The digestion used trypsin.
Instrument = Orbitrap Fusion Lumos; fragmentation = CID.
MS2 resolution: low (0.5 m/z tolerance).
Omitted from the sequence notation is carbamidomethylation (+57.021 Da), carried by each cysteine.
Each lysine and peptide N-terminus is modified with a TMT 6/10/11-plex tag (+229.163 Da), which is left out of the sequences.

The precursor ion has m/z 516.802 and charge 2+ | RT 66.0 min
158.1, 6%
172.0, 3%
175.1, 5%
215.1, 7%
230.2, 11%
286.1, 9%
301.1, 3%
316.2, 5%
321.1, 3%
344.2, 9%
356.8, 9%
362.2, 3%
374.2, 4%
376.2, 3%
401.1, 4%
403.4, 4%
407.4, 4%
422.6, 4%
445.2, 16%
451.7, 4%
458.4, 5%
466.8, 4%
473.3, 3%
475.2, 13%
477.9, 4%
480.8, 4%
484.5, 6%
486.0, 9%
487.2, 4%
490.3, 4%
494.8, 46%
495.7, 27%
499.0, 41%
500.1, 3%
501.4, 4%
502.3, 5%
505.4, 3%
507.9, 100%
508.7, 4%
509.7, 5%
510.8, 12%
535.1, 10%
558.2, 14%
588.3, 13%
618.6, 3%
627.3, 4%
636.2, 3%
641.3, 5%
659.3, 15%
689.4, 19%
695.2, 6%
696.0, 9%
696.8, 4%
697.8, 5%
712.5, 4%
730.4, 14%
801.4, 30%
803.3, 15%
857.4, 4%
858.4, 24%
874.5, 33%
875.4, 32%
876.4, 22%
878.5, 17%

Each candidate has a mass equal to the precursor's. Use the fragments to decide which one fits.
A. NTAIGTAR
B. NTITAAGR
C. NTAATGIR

Select B (NTITAAGR).

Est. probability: 99%
Labelled peaks: [(158.1, "y1-NH3"), (175.1, "y1"), (215.1, "y2-NH3"), (316.2, "a1"), (344.2, "b1"), (374.2, "y4"), (445.2, "b2"), (475.2, "y5"), (507.9, "precursor-H2O 2+"), (558.2, "b3"), (588.3, "y6"), (641.3, "b4-H2O"), (659.3, "b4"), (689.4, "y7"), (730.4, "b5"), (801.4, "b6"), (858.4, "b7")]